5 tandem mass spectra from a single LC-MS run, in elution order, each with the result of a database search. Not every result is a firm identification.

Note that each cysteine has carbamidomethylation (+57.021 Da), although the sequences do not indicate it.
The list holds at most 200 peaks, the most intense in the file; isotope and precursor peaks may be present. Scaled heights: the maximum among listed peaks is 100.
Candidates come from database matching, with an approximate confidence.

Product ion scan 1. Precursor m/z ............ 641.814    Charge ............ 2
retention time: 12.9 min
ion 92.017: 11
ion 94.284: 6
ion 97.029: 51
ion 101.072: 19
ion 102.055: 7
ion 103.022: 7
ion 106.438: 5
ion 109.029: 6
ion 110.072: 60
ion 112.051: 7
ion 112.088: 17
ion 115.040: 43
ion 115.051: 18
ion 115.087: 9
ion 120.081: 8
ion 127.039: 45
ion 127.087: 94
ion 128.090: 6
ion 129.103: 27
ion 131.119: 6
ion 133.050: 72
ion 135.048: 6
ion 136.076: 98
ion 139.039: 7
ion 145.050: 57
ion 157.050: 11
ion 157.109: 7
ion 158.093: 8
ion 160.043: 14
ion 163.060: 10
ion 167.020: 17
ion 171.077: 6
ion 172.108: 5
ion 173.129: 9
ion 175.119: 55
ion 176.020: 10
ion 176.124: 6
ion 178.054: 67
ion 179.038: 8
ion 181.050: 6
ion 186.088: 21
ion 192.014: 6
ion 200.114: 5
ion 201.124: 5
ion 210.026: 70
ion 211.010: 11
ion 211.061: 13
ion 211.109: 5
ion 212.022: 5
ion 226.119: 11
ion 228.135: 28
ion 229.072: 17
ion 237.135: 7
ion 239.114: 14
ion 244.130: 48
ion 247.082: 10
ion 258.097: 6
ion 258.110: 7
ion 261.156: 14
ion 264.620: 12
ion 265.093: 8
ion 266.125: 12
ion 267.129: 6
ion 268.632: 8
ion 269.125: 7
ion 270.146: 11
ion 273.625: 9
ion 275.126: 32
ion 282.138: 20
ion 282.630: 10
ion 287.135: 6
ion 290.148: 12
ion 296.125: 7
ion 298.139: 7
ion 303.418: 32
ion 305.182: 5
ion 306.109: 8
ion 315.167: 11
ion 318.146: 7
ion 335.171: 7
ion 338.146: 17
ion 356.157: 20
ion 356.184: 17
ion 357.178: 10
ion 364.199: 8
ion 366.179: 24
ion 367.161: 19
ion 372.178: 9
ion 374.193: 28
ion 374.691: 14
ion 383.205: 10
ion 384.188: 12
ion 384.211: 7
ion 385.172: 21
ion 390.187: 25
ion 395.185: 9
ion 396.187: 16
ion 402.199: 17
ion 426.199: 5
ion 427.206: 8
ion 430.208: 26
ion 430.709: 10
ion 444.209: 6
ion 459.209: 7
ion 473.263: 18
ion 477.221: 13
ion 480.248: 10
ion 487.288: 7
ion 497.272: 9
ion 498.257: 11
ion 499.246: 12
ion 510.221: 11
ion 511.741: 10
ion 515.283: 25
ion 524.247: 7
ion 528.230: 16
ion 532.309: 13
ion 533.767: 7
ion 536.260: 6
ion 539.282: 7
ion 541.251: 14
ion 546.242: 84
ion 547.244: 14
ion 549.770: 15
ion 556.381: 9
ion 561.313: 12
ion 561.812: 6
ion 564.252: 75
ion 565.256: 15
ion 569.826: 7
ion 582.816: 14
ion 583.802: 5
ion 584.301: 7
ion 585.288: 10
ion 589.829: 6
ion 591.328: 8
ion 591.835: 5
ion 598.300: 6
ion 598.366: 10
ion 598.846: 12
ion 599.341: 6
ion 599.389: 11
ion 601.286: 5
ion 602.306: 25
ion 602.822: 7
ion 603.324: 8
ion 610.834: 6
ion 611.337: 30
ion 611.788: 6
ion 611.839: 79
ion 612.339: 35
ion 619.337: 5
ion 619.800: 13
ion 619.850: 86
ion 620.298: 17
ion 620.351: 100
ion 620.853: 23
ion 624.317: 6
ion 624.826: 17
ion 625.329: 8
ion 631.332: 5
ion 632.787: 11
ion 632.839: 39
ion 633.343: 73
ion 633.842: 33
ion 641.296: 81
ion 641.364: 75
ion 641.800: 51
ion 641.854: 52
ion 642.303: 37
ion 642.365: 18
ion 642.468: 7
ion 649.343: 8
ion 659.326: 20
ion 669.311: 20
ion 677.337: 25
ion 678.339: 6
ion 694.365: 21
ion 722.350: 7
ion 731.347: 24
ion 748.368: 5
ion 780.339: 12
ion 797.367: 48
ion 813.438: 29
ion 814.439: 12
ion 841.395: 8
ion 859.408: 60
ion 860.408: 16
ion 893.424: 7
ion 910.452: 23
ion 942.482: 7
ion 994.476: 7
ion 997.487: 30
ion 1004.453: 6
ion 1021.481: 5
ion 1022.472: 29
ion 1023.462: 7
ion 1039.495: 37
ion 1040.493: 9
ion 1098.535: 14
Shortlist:
1) [Acetyl]-AATSIQQNHDR [secure]
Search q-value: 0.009
Species: Candidatus Nitrospira
Order taken from the database: none
What each peak is:
101.072  imm Q
110.072  imm H
112.088  imm R-17
157.109  y1-18
158.093  y1-17
175.119  y1
176.124  y1 M+1
290.148  y2
427.206  y3
499.246  y8^2
541.251  y4
546.242  b10-17^2
549.770  y9^2
585.288  y10^2
669.311  y5
780.339  y6-17
797.367  y6
893.424  y7-17
910.452  y7
997.487  y8
1098.535  y9

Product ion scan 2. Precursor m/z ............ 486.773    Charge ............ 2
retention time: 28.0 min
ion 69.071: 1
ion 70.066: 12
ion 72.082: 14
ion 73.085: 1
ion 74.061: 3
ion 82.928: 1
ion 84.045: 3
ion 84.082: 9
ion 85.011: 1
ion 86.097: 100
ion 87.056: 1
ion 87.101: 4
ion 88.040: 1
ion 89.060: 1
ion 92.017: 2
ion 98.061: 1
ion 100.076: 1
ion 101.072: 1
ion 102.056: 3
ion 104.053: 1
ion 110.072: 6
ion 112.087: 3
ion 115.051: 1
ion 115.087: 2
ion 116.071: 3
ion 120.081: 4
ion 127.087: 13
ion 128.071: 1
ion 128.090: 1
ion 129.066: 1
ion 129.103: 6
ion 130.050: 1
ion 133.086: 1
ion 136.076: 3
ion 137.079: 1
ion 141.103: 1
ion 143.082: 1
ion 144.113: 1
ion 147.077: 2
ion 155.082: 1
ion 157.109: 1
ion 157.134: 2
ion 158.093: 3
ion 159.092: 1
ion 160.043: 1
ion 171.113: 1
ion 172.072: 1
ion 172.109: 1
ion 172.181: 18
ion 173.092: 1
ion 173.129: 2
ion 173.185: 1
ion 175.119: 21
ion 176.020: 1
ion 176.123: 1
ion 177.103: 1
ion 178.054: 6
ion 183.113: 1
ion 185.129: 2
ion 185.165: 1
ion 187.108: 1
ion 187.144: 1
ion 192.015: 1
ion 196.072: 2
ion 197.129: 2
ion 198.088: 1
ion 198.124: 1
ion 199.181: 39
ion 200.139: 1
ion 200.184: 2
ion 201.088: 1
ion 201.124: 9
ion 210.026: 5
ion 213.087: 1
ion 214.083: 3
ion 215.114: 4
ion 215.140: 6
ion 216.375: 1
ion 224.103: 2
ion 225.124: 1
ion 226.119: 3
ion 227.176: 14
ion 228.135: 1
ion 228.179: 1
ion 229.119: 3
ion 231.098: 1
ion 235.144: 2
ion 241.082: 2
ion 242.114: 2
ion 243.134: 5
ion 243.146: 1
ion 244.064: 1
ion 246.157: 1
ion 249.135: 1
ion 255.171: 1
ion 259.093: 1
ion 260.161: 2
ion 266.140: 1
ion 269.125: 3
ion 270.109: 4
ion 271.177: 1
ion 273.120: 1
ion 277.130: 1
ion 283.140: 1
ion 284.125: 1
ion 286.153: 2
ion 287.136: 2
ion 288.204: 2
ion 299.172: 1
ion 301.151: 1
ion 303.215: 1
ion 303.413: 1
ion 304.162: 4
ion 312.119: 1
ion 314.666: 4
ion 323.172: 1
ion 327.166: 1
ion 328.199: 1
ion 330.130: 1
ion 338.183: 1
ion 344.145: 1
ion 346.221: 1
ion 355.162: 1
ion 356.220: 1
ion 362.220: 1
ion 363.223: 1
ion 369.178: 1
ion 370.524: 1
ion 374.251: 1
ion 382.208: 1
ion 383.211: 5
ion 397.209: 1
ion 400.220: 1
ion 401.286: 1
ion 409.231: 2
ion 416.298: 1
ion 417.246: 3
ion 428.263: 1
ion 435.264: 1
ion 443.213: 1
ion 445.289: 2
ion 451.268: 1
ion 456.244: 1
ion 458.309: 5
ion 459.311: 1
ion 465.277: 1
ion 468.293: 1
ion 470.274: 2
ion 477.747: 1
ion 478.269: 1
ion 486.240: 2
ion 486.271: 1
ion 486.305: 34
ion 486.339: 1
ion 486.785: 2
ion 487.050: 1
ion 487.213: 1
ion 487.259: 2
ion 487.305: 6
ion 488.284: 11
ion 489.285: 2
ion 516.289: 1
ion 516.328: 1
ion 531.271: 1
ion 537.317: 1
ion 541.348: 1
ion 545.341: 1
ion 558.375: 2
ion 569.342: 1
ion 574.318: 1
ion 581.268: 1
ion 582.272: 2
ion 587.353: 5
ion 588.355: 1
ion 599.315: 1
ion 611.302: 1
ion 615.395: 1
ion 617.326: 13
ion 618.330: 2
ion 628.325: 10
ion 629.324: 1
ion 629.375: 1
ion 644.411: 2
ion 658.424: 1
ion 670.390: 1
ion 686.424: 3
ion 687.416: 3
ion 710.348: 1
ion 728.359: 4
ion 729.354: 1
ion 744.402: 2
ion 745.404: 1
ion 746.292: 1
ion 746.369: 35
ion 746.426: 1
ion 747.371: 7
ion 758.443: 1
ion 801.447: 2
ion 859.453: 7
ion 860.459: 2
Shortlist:
1) LLEEALER [probable]
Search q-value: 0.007
Species: Candidatus Nitrospira
Order taken from the database: E4-A5
What each peak is:
84.045  imm E-18
86.097  imm L/I
87.101  imm L/I M+1
102.056  imm E
112.087  imm R-17
157.109  y1-18
157.134  internal AL-28
158.093  y1-17
173.092  internal EA-28
175.119  y1
176.123  y1 M+1
185.129  internal AL
199.181  a2
200.184  a2 M+1
201.088  internal EA
215.140  internal LE-28
225.124  internal LE-18
227.176  b2
228.179  b2 M+1
231.098  internal EE-28
241.082  internal EE-18
243.134  internal LE
259.093  internal EE
286.153  y2-18
287.136  y2-17
304.162  y2
312.119  internal EEA-18
330.130  internal EEA
356.220  b3
400.220  y3-17
417.246  y3
443.213  internal LEEA
470.274  y4-18
599.315  y5-18
617.326  y5
618.330  y5 M+1
728.359  y6-18
746.369  y6
747.371  y6 M+1
859.453  y7
860.459  y7 M+1

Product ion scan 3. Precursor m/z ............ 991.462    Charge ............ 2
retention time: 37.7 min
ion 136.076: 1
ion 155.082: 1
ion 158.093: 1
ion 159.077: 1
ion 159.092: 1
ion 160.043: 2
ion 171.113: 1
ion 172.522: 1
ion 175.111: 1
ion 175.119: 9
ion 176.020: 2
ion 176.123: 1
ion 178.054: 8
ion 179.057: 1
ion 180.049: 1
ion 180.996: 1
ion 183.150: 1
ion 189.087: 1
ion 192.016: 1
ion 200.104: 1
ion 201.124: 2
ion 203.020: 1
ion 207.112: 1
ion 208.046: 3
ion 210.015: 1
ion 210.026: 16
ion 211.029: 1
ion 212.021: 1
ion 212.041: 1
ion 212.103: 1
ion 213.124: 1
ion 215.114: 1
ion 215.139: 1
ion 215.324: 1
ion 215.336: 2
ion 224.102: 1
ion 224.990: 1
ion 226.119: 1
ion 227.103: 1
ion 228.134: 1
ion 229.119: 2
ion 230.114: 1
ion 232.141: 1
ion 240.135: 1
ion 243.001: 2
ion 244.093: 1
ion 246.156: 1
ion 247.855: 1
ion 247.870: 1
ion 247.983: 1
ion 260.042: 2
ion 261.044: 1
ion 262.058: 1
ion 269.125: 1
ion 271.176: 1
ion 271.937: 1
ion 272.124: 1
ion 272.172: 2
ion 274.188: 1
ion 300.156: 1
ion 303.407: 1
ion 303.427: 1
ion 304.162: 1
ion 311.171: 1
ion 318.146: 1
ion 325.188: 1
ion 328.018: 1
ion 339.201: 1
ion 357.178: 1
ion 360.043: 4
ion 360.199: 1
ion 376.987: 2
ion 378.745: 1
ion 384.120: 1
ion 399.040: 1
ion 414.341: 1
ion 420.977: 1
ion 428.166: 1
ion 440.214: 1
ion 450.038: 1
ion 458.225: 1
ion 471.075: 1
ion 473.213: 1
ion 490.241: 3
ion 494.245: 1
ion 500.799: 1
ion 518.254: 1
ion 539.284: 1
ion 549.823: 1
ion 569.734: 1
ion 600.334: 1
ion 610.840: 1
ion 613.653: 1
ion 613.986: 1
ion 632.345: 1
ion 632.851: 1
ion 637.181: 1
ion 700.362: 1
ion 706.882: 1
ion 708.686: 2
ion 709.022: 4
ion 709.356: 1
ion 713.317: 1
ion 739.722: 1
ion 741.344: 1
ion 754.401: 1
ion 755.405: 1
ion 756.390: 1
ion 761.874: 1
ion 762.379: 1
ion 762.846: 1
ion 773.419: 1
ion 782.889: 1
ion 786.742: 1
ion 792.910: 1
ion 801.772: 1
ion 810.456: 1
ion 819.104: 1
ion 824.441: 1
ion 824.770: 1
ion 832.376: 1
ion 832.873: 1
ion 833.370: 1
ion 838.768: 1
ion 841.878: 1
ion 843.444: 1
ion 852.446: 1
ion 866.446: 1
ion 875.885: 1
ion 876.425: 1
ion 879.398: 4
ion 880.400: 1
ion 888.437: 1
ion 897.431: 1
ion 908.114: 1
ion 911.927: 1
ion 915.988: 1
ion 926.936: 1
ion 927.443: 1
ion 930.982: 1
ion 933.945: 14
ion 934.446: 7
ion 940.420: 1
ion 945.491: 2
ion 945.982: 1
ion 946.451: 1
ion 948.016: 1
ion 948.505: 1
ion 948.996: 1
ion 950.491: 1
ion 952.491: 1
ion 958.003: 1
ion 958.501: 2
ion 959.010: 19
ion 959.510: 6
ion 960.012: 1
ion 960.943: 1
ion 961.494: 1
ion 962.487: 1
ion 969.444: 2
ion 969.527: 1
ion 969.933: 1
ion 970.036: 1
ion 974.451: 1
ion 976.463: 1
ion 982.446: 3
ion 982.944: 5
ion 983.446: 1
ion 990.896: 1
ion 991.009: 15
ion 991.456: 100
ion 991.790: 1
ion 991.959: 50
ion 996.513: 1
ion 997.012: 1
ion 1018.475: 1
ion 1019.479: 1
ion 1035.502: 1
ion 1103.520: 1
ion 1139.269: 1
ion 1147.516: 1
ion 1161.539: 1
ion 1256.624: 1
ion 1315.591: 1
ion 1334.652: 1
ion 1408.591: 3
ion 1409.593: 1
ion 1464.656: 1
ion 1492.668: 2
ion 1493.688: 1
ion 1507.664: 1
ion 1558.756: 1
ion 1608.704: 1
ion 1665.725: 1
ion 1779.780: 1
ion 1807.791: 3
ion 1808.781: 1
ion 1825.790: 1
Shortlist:
1) DLAGTVTCERPYEWER [secure]
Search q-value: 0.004
Species: Candidatus Nitrospira
Order taken from the database: T7-E9, P11-E13
What each peak is:
136.076  imm Y
158.093  y1-17
159.092  imm W
175.119  y1
176.123  y1 M+1
201.124  a2
212.103  internal AGT-18
229.119  b2
230.114  internal AGT
300.156  b3
304.162  y2
357.178  b4
440.214  b5-18
458.225  b5
473.213  y3-17
490.241  y3
539.284  b6-18
713.317  y10^2
762.846  y11^2
833.370  y13-17^2
841.878  y13^2
879.398  y6
880.400  y6 M+1
933.945  y15^2
934.446  y15^2 M+1
982.446  precursor-18^2
982.944  precursor-17^2
983.446  precursor-17^2 M+1
991.456  precursor^2
991.959  precursor^2 M+1
1018.475  y7-17
1019.479  y7-17 M+1
1035.502  y7
1103.520  b10
1147.516  y8-17
1408.591  y10-17
1409.593  y10-17 M+1
1492.668  b13
1507.664  y11-17
1608.704  y12-17
1665.725  y13-17
1807.791  b15
1808.781  b15 M+1

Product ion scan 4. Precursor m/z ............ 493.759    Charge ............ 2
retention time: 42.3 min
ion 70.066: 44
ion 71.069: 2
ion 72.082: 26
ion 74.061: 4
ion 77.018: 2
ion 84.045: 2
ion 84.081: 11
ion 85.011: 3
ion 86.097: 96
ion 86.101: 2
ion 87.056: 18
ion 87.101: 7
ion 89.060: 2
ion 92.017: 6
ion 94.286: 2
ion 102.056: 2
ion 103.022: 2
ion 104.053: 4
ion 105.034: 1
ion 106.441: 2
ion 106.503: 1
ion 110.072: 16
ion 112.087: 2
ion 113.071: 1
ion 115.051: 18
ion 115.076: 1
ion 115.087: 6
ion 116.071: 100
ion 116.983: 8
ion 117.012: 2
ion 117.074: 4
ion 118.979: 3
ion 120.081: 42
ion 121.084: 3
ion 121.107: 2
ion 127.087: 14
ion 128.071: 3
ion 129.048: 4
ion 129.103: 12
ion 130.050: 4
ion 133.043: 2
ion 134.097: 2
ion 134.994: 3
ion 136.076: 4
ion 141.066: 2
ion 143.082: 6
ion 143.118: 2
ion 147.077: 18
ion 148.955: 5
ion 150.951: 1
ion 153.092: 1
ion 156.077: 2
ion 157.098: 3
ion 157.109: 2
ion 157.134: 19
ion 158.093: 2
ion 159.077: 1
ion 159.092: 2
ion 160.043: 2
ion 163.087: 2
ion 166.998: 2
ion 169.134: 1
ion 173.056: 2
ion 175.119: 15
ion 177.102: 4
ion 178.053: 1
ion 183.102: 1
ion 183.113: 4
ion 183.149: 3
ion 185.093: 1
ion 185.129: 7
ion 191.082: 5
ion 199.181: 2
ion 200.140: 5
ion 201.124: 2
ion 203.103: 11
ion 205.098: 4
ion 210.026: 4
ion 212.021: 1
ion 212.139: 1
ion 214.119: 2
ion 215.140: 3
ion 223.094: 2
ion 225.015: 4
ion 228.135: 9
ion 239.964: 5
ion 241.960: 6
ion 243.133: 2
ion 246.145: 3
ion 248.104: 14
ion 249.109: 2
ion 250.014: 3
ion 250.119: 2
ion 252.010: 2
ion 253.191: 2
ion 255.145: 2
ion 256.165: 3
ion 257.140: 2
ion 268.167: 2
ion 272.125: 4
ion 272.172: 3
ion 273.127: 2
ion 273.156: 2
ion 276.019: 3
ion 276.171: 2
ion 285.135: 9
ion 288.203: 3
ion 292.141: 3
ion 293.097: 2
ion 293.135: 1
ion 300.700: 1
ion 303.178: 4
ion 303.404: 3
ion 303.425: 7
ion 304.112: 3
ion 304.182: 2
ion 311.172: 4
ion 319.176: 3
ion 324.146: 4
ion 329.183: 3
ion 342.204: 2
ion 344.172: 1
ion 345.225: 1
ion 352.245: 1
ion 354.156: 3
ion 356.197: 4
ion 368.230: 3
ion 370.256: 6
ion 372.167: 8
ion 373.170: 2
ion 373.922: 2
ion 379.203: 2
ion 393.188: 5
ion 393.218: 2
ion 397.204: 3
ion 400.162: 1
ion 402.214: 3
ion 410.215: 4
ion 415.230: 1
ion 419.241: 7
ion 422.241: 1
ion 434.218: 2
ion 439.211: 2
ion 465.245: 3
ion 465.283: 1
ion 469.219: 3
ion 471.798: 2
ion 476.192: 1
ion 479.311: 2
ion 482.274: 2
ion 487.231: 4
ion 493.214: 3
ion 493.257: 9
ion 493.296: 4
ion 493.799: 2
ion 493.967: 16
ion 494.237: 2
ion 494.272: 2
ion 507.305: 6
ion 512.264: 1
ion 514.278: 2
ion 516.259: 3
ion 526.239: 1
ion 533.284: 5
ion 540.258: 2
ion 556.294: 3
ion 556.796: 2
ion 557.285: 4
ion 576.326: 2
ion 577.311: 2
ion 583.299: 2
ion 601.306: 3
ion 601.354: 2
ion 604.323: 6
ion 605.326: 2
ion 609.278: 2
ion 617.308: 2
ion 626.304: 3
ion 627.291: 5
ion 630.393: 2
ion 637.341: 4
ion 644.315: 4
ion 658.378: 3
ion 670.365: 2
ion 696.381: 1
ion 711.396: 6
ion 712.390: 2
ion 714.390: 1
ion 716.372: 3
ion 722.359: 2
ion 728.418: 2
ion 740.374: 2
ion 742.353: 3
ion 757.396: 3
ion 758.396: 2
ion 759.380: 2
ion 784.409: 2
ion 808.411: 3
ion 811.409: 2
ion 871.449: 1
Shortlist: no reliable match

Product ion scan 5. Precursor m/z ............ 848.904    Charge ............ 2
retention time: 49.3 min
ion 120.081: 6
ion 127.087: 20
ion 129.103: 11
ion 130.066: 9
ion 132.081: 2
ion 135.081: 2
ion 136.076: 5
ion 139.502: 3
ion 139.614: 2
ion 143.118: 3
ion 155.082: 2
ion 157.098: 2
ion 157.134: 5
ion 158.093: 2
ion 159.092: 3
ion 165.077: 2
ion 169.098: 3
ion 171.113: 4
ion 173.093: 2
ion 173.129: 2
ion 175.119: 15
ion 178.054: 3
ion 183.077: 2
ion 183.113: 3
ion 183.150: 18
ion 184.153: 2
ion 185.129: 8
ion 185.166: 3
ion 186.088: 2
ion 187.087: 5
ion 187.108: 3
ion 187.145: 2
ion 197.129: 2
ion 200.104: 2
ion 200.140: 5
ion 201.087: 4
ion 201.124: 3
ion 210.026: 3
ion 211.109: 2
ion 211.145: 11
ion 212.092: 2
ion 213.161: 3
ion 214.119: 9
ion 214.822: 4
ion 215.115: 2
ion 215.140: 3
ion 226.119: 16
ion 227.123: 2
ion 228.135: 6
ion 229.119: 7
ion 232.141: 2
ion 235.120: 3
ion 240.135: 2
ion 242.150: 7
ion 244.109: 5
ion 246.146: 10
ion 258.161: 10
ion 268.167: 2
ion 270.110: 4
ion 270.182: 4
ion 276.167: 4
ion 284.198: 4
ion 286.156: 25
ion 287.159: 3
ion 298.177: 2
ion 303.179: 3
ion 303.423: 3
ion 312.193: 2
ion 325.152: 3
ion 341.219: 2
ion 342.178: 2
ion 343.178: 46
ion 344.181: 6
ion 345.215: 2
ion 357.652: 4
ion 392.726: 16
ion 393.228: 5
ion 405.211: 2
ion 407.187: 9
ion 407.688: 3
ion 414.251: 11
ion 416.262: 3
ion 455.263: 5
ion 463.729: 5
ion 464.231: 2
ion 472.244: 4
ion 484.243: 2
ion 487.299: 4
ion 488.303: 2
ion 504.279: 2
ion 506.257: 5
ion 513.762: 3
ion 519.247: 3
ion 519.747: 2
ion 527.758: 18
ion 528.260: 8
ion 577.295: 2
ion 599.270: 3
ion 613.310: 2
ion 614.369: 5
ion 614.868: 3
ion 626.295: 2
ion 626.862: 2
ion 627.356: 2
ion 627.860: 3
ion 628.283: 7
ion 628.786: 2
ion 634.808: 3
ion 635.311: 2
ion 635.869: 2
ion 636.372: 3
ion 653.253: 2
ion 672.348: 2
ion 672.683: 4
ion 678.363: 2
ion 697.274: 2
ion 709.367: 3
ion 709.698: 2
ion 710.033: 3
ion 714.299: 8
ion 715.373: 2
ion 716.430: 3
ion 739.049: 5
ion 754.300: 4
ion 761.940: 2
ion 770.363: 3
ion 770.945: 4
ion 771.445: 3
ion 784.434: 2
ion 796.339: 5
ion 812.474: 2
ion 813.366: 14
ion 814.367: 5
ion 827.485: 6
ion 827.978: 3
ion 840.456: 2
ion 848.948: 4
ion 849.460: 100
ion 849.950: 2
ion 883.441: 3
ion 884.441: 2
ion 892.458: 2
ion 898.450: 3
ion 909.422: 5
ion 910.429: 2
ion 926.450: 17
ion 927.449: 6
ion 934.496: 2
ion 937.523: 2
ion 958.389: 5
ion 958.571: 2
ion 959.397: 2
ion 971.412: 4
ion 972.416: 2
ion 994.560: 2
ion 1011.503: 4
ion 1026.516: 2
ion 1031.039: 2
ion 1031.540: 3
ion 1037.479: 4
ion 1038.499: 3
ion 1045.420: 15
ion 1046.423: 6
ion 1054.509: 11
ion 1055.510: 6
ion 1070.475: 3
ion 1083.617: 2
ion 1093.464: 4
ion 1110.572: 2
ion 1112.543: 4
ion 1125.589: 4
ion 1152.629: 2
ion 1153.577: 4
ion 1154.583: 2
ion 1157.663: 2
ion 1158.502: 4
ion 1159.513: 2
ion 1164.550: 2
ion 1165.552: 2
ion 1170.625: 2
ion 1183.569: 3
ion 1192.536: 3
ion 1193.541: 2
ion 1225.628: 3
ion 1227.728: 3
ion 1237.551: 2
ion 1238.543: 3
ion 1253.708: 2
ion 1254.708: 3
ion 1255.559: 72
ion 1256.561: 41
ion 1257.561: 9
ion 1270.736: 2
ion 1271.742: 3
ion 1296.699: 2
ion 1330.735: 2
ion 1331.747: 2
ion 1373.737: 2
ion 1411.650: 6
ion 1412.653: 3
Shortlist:
1) VWGVPISGFTCASCR [secure]
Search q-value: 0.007
Species: Candidatus Nitrospira
Order taken from the database: V1-W2, G8-F9, C11-C14
What each peak is:
120.081  imm F
158.093  y1-17
159.092  imm W
175.119  y1
258.161  a2
286.156  b2
287.159  b2 M+1
298.177  internal PIS
343.178  b3
344.181  b3 M+1
405.211  internal ISGF
628.283  y11^2
628.786  y11^2 M+1
653.253  y5
754.300  y6
958.389  y8
959.397  y8 M+1
1045.420  y9
1046.423  y9 M+1
1158.502  y10
1159.513  y10 M+1
1237.551  y11-18
1238.543  y11-17
1255.559  y11
1256.561  y11 M+1
1257.561  y11 M+2
1411.650  y13
1412.653  y13 M+1

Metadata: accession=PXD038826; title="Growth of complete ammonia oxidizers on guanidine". Taxon: Candidatus Nitrospira inopinata. Proteolysis: trypsin. The instrument was Q Exactive HF, and the fragmentation method was HCD.